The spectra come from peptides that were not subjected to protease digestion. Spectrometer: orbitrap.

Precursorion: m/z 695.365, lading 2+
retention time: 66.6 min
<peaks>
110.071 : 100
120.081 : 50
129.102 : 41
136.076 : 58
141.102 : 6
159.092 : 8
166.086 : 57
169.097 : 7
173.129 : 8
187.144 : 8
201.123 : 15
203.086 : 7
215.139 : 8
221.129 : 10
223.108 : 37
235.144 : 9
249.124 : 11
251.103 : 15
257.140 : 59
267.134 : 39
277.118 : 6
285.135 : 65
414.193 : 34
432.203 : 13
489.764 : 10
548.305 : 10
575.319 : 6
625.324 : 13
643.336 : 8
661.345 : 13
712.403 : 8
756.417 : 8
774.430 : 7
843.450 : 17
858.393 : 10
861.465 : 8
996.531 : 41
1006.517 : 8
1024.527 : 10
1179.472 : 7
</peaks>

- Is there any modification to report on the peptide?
  No, there is none to report.

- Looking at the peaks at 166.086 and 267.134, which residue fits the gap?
  Between the peaks lies a gap of 101.048, matching threonine (T), for which the residue mass is 101.048.

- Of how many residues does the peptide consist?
  Number of residues: 11.

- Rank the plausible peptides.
  1) HFFKTLSYVTF	99%

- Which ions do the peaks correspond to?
  110.071	imm(H)
285.135	b2
257.140	a2
136.076	imm(Y)
166.086	y1
120.081	imm(F)
996.531	a8
267.134	y2
223.108	internal SY-CO
414.193	b3-H2O
843.450	b7-H2O
201.123	internal LS
251.103	internal SY
661.345	b5
432.203	b3
249.124	y2-H2O
1024.527	b8
643.336	b5-H2O
173.129	internal LS-CO
861.465	b7
215.139	internal TL
187.144	internal TL-CO
1006.517	b8-H2O
756.417	b6-H2O
774.430	b6

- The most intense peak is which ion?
  m/z 110.071 corresponds to imm(H), i.e. the immonium ion of histidine.

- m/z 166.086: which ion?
  That's y1 at m/z 166.086, in other words the last residue (F), charge 1+.

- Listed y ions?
  y1 and y2.